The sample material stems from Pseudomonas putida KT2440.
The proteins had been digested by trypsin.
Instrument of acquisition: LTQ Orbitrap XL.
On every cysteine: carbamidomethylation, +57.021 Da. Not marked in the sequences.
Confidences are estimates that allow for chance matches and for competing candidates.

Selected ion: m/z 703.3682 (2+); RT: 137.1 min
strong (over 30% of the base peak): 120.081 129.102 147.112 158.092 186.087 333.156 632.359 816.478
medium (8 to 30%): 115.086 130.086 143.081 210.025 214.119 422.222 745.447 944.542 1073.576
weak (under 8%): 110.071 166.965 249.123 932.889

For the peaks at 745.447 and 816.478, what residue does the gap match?
Subtraction gives 71.031, which matches the residue mass of alanine (A) (71.037).

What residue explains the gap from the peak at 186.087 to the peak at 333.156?
The spacing of 147.069 matches phenylalanine (F), whose residue mass is 147.068.

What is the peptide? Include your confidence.
NAFEQALPLSTSK
How sure: 99%

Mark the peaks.
120.081: F immonium
129.102: y1-H2O
130.086: y1-NH3
147.112: y1
158.092: a2
186.087: b2
333.156: b3
422.222: y4
632.359: y6
745.447: y7
816.478: y8
944.542: y9
1073.576: y10